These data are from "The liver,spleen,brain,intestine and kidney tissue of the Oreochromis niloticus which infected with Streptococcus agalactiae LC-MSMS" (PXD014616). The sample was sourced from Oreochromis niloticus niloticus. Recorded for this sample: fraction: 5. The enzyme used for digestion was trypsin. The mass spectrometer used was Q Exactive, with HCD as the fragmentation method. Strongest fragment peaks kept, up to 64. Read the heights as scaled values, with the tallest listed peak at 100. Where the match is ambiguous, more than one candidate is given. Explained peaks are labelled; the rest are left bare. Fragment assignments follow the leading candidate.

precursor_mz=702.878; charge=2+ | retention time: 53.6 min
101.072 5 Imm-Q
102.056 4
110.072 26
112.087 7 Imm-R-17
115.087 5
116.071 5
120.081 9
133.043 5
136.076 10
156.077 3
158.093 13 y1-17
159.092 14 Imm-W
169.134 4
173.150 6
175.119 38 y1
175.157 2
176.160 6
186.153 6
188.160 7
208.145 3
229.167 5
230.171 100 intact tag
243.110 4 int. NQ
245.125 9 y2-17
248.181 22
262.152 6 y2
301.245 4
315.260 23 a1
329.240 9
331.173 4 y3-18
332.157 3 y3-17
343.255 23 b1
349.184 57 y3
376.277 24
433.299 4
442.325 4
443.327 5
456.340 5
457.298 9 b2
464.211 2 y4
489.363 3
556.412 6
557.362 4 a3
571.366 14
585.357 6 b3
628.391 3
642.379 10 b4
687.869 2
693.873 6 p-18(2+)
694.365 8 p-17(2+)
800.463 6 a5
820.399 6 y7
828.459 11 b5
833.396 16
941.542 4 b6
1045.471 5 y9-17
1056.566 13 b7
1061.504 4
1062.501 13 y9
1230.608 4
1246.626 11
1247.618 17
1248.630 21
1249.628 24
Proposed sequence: [TMT6plex]-INQGWLDSSR - 99%
Matched intensity: 57% | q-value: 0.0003 | Precursor neutral mass: 1403.741 Da | Stretches of unproven order: none